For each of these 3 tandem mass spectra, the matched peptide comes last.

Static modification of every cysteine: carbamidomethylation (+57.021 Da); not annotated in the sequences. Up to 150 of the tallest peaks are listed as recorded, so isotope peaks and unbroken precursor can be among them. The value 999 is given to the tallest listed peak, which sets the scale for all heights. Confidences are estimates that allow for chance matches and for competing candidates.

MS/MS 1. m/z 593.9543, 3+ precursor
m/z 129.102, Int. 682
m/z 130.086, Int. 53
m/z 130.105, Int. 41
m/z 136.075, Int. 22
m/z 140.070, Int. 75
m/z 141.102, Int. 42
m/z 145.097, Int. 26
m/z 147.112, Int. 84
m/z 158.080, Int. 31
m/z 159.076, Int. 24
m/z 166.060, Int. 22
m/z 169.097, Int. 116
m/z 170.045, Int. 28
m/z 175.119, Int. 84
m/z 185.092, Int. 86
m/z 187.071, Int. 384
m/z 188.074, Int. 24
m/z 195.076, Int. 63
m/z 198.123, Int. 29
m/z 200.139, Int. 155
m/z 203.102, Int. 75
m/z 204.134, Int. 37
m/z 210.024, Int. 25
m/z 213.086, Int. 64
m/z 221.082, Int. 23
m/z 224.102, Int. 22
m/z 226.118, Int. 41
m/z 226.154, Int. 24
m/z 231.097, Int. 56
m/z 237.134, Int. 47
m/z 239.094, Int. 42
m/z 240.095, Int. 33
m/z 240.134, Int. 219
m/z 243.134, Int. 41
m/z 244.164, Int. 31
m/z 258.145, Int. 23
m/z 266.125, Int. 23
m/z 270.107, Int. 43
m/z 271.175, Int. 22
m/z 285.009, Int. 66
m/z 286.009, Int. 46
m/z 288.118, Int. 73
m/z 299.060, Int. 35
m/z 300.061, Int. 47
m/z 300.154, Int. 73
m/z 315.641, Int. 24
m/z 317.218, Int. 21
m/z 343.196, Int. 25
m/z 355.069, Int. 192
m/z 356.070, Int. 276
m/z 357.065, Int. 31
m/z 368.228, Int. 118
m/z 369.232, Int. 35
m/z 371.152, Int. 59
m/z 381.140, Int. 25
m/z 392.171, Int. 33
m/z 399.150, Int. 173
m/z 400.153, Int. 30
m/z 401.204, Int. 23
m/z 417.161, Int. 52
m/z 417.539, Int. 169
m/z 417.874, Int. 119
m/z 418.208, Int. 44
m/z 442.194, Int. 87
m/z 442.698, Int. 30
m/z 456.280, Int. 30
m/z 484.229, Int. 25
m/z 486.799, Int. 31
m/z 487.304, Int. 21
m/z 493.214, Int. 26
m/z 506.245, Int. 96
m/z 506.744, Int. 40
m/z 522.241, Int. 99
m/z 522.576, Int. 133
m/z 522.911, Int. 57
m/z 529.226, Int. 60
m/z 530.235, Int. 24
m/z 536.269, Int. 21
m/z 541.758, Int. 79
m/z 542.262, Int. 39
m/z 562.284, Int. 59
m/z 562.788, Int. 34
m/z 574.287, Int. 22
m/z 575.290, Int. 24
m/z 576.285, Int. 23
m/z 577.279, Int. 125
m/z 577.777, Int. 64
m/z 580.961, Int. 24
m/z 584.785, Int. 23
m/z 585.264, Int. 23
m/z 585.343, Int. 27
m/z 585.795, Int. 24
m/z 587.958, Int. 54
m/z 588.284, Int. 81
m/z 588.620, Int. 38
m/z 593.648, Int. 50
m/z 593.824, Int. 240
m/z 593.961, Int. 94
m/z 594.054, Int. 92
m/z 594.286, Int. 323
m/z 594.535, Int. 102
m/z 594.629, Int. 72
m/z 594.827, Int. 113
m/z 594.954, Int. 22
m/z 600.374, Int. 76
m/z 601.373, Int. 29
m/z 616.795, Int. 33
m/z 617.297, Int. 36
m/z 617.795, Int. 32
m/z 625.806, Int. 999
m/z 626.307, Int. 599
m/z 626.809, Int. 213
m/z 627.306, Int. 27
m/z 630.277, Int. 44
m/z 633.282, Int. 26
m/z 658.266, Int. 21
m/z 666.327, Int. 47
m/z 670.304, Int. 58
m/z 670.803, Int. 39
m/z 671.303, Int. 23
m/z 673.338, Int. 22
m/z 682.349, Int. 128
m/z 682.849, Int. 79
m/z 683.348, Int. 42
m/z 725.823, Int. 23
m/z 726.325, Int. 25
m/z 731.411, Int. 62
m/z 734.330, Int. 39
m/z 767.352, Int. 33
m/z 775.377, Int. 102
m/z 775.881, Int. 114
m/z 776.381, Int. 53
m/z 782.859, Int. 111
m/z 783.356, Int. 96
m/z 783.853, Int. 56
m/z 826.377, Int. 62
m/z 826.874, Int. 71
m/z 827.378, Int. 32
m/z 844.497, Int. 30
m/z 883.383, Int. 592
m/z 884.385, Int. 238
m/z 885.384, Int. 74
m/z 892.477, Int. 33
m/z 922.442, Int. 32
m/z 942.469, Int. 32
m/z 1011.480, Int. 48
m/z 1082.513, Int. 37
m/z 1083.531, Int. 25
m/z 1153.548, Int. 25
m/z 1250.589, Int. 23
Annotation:
| m/z | ion |
|---|---|
| 175.12 | y1 |
| 392.17 | y3 |
| 529.23 | y4 |
| 658.27 | y5 |
| 883.38 | y7 |
| 442.19 | y7 2+ |
| 1011.48 | y8 |
| 506.25 | y8 2+ |
| 1082.51 | y9 |
| 541.76 | y9 2+ |
| 1153.55 | y10 |
| 577.28 | y10 2+ |
| 1250.59 | y11 |
| 625.81 | y11 2+ |
| 682.35 | y12 2+ |
| 775.38 | y14 2+ |
| 231.10 | b2 |
| 288.12 | b3 |
| 417.16 | b4 |
| 616.80 | y11-H2O 2+ |
| 673.34 | y12-H2O 2+ |
| 213.09 | b2-H2O |
| 270.11 | b3-H2O |
| 399.15 | b4-H2O |
| 203.10 | a2 |
| 588.28 | precursor-NH3 3+ |
| 593.96 | precursor 3+ |
| 240.13 | PAA internal |
| 271.18 | AAK internal |
| 300.15 | GEL internal |
| 368.23 | PAAK internal |
| 401.20 | TGEL internal |
| 369.23 | PAAK internal 13C |
| 400.15 | b4-H2O 13C |
| 442.70 | y7 2+ 13C |
| 506.74 | y8 2+ 13C |
| 530.24 | y4 13C |
| 542.26 | y9 2+ 13C |
| 577.78 | y10 2+ 13C |
| 588.62 | precursor-NH3 3+ 13C |
| 617.30 | y11-H2O 2+ 13C |
| 617.80 | y11-H2O 2+ 13C2 |
| 626.31 | y11 2+ 13C |
| 626.81 | y11 2+ 13C2 |
| 627.31 | y11 2+ 13C3 |
| 682.85 | y12 2+ 13C |
| 683.35 | y12 2+ 13C2 |
| 775.88 | y14 2+ 13C |
| 776.38 | y14 2+ 13C2 |
| 884.39 | y7 13C |
| 885.38 | y7 13C2 |
| 1083.53 | y9 13C |
Call: ETGELPAAKPQEHGCR [0.99]
Elemental formula: C73H118N24O26S | Mass error: +2.3 ppm | Matched intensity: 46% | Backbone bonds with an ion: 12 of 15 | Taxon: Mus musculus | Observed mass: 1778.841 Da | Residues the ladder does not order: E1-T2, P10-Q11, G14-C15

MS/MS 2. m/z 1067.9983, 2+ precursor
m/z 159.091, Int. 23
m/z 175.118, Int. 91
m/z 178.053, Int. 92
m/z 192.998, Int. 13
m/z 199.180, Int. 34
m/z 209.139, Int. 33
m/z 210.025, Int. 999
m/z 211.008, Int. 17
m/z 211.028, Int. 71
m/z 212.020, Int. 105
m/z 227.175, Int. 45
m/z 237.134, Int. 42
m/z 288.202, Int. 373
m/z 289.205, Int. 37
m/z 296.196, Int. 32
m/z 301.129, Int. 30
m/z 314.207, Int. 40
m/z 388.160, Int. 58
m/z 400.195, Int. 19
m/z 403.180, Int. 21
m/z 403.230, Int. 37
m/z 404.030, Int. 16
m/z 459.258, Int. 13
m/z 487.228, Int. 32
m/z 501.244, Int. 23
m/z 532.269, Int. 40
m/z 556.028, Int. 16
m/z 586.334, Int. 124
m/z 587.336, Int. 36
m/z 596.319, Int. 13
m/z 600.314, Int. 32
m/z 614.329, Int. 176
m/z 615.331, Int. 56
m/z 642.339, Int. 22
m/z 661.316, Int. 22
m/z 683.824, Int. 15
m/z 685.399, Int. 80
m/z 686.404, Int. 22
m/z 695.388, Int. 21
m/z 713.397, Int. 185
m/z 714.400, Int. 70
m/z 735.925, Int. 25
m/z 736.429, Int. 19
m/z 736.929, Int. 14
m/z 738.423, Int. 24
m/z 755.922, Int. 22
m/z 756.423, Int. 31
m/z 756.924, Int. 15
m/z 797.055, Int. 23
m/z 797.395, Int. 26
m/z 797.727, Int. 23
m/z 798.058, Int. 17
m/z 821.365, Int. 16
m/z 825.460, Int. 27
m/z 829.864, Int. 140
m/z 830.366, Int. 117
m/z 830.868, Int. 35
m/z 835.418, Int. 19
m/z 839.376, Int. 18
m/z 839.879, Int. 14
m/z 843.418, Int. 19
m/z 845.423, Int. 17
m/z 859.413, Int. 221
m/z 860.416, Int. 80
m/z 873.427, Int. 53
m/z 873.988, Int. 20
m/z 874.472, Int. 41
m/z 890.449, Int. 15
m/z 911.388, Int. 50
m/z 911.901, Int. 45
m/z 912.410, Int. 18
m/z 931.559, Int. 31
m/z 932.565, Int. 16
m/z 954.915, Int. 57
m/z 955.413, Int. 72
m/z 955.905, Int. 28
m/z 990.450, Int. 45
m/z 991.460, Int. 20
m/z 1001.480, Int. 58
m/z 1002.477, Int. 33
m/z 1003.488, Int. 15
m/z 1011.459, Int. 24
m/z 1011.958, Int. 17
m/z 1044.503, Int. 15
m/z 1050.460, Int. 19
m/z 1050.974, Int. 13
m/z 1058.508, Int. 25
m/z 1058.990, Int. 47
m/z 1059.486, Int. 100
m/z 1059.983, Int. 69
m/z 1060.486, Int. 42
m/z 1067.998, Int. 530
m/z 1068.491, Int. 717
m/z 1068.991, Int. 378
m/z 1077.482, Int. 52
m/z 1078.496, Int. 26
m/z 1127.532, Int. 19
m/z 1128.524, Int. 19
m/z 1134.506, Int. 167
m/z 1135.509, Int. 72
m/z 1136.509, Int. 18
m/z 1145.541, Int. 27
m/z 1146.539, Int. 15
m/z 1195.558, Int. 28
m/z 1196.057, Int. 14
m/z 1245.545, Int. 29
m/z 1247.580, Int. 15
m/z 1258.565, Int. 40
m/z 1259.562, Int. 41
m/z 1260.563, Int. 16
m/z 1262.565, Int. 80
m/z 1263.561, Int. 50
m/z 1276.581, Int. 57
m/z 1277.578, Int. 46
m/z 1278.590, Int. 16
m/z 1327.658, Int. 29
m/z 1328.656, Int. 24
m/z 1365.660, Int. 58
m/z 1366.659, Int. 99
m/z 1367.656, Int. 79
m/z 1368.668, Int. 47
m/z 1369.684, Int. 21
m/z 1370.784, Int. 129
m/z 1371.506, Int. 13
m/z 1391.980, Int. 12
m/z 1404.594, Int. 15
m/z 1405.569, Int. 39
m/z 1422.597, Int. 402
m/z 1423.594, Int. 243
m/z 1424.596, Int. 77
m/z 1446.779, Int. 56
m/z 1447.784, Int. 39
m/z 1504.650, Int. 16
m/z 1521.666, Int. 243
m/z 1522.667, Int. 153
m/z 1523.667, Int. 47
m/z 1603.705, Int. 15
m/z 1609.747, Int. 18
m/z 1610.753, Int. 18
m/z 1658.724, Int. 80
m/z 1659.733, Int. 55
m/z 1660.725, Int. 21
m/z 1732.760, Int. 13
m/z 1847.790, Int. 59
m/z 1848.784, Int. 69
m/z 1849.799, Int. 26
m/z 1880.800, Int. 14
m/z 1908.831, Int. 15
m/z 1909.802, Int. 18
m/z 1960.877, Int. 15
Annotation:
| m/z | ion |
|---|---|
| 175.12 | y1 |
| 288.20 | y2 |
| 403.23 | y3 |
| 532.27 | y4 |
| 661.32 | y5 |
| 859.41 | y7 |
| 990.45 | y8 |
| 1077.48 | y9 |
| 1134.51 | y10 |
| 1262.57 | y11 |
| 1422.60 | y12 |
| 1521.67 | y13 |
| 1658.72 | y14 |
| 829.86 | y14 2+ |
| 911.39 | y15 2+ |
| 1908.83 | y16 |
| 954.92 | y16 2+ |
| 1011.46 | y17 2+ |
| 227.18 | b2 |
| 314.21 | b3 |
| 614.33 | b5 |
| 713.40 | b6 |
| 873.43 | b7 |
| 1001.48 | b8 |
| 1058.51 | b9 |
| 1145.54 | b10 |
| 1276.58 | b11 |
| 1732.76 | b15 |
| 1847.79 | b16 |
| 1960.88 | b17 |
| 1245.55 | y11-NH3 |
| 1404.59 | y12-H2O |
| 1405.57 | y12-NH3 |
| 1504.65 | y13-NH3 |
| 296.20 | b3-H2O |
| 459.26 | b4-H2O |
| 596.32 | b5-H2O |
| 695.39 | b6-H2O |
| 1127.53 | b10-H2O |
| 1128.52 | b10-NH3 |
| 1258.57 | b11-H2O |
| 1259.56 | b11-NH3 |
| 199.18 | a2 |
| 586.33 | a5 |
| 685.40 | a6 |
| 845.42 | a7 |
| 1058.99 | precursor-H2O 2+ |
| 1059.49 | precursor-NH3 2+ |
| 1068.00 | precursor 2+ |
| 209.14 | HV-CO internal |
| 237.13 | HV internal |
| 301.13 | YH internal |
| 388.16 | SYH internal |
| 400.20 | YHV internal |
| 487.23 | SYHV internal |
| 501.24 | LSYH internal |
| 289.21 | y2 13C |
| 587.34 | a5 13C |
| 615.33 | b5 13C |
| 686.40 | a6 13C |
| 714.40 | b6 13C |
| 830.37 | y14 2+ 13C |
| 830.87 | y14 2+ 13C2 |
| 860.42 | y7 13C |
| 911.90 | y15 2+ 13C |
| 912.41 | y15 2+ 13C2 |
| 955.41 | y16 2+ 13C |
| 955.91 | y16 2+ 13C2 |
| 991.46 | y8 13C |
| 1002.48 | b8 13C |
| 1003.49 | b8 13C2 |
| 1011.96 | y17 2+ 13C |
| 1059.98 | precursor-NH3 2+ 13C |
| 1060.49 | precursor-NH3 2+ 13C2 |
| 1068.49 | precursor 2+ 13C |
| 1068.99 | precursor 2+ 13C2 |
| 1078.50 | y9 13C |
| 1135.51 | y10 13C |
| 1136.51 | y10 13C2 |
| 1146.54 | b10 13C |
| 1260.56 | b11-NH3 13C |
| 1263.56 | y11 13C |
| 1277.58 | b11 13C |
| 1278.59 | b11 13C2 |
| 1423.59 | y12 13C |
| 1424.60 | y12 13C2 |
| 1522.67 | y13 13C |
| 1523.67 | y13 13C2 |
| 1659.73 | y14 13C |
| 1660.73 | y14 13C2 |
| 1848.78 | b16 13C |
| 1849.80 | b16 13C2 |
Call: LLSYHVCQGSMPTEEDLR [0.99]
Elemental formula: C90H143N25O31S2 | Mass error: -0.1 ppm | Matched intensity: 73% | Backbone bonds with an ion: 16 of 17 | Taxon: Mus musculus | Observed mass: 2133.982 Da | Residues the ladder does not order: P12-T13

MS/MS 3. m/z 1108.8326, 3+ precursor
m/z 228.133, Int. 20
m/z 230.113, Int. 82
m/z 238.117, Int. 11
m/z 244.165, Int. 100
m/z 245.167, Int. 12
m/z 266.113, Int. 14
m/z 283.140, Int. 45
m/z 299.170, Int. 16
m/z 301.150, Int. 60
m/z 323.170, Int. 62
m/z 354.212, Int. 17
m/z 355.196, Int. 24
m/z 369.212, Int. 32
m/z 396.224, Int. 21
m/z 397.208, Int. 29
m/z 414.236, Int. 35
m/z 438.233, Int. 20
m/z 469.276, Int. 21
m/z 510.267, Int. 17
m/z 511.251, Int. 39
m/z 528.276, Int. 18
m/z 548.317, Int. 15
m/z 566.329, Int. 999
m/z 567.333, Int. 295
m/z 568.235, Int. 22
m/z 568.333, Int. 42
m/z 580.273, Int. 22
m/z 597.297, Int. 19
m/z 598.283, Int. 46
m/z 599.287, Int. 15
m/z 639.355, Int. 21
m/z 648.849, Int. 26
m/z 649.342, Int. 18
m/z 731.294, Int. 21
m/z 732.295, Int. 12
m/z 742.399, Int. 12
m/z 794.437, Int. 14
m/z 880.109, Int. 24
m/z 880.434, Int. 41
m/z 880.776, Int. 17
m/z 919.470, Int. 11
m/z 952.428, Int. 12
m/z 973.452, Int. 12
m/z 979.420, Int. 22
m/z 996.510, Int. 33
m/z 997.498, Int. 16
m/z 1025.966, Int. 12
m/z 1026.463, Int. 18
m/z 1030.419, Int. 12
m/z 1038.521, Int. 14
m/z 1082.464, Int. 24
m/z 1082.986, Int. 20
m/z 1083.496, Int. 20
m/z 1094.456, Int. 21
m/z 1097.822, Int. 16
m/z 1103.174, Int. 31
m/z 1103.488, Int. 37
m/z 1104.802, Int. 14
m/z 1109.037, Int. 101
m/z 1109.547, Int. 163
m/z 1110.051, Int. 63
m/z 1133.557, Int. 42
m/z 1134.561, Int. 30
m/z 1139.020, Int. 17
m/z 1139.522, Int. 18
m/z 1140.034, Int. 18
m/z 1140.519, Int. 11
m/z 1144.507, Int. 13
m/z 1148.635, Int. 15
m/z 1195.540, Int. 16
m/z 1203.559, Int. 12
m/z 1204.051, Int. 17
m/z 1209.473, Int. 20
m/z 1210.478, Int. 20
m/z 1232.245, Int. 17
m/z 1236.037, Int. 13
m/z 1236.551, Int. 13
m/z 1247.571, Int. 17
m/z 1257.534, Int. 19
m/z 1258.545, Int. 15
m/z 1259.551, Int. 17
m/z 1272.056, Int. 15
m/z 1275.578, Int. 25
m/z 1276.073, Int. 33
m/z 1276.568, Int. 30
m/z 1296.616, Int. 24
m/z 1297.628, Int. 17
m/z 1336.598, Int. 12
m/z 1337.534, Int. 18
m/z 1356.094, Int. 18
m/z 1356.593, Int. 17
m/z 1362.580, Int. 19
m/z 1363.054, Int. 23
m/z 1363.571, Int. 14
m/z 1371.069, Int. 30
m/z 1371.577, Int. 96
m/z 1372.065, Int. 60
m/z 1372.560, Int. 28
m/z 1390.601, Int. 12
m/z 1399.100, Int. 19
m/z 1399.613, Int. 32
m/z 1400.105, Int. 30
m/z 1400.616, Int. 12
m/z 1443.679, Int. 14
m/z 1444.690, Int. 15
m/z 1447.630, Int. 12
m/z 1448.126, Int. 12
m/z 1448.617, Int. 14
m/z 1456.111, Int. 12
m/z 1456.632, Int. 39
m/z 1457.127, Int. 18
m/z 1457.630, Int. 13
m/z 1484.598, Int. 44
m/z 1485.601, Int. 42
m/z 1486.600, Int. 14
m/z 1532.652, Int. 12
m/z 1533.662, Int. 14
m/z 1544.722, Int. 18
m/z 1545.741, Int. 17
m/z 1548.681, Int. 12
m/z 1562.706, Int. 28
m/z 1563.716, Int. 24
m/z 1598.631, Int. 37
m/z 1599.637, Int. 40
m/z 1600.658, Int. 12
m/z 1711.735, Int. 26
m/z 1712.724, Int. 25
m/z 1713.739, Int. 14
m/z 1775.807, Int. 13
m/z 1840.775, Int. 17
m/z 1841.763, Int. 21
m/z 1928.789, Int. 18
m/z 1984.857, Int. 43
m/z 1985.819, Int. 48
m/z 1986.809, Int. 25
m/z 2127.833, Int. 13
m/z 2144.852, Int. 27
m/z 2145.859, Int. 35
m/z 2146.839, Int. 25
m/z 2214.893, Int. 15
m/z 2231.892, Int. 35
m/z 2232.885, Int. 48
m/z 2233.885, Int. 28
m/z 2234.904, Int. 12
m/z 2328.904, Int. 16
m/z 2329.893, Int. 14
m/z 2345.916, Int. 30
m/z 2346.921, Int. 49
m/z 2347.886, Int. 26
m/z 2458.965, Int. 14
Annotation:
| m/z | ion |
|---|---|
| 244.17 | y2 |
| 469.28 | y4 |
| 566.33 | y5 |
| 794.44 | y7 |
| 996.51 | y9 |
| 1133.56 | y10 |
| 1296.62 | y11 |
| 1443.68 | y12 |
| 1544.72 | y13 |
| 1082.46 | y18 2+ |
| 1139.02 | y19 2+ |
| 1203.56 | y20 2+ |
| 1399.10 | y24 2+ |
| 1456.11 | y25 2+ |
| 230.11 | b2 |
| 301.15 | b3 |
| 414.24 | b4 |
| 528.28 | b5 |
| 1275.58 | b12 |
| 354.21 | y3-H2O |
| 355.20 | y3-NH3 |
| 1390.60 | y24-NH3 2+ |
| 1447.63 | y25-NH3 2+ |
| 283.14 | b3-H2O |
| 396.22 | b4-H2O |
| 397.21 | b4-NH3 |
| 510.27 | b5-H2O |
| 511.25 | b5-NH3 |
| 597.30 | b6-H2O |
| 598.28 | b6-NH3 |
| 1030.42 | b10-H2O |
| 1144.51 | b11-NH3 |
| 1257.53 | b12-H2O |
| 1532.65 | b14-H2O |
| 1533.66 | b14-NH3 |
| 1371.07 | b24-H2O 2+ |
| 1371.58 | b24-NH3 2+ |
| 1247.57 | a12 |
| 228.13 | LN internal |
| 299.17 | ALN internal |
| 323.17 | PPQ internal |
| 245.17 | y2 13C |
| 567.33 | y5 13C |
| 568.33 | y5 13C2 |
| 599.29 | b6-NH3 13C |
| 997.50 | y9 13C |
| 1134.56 | y10 13C |
| 1139.52 | y19 2+ 13C |
| 1140.03 | y19 2+ 13C2 |
| 1140.52 | y19 2+ 13C3 |
| 1204.05 | y20 2+ 13C |
| 1258.55 | b12-H2O 13C |
| 1259.55 | b12-H2O 13C2 |
| 1276.57 | b12 13C |
| 1297.63 | y11 13C |
| 1372.07 | b24-NH3 2+ 13C |
| 1372.56 | b24-NH3 2+ 13C2 |
| 1399.61 | y24 2+ 13C |
| 1400.11 | y24 2+ 13C2 |
| 1400.62 | y24 2+ 13C3 |
| 1444.69 | y12 13C |
| 1448.13 | y25-NH3 2+ 13C |
| 1448.62 | y25-NH3 2+ 13C2 |
| 1456.63 | y25 2+ 13C |
| 1457.13 | y25 2+ 13C2 |
| 1457.63 | y25 2+ 13C3 |
| 1545.74 | y13 13C |
Call: QTALNSCGSELNFQDDTFYHSDIDPPQPK [0.99]
Elemental formula: C143H210N38O52S | Mass error: +2.5 ppm | Matched intensity: 59% | Backbone bonds with an ion: 17 of 28 | Taxon: Mus musculus | Observed mass: 3323.476 Da | Residues the ladder does not order: Q1-T2, S6-S9, F13-D16, S21-D22, I23-D24, P26-Q27, P28-K29

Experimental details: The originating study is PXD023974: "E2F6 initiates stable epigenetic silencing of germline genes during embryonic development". This one is from Mus musculus. The study asks how the transcription factor E2F6, a PRC1.6 subunit, targets DNA methylation silencing to germline genes in early mouse embryonic development. For the proteomics part, anti-HA immunoprecipitations from nuclear extracts of mouse embryonic stem cells stably expressing 3xHA-E2F6 were compared with immunoprecipitations from untransfected control cells to identify E2F6 interaction partners. Experimental condition: strain: E14TG2a embryonic stem cells; material: nuclear extract; genotype: 3xHA-E2F6 expressing; treatment: anti-HA immunoprecipitation. The instrument was Q Exactive Plus.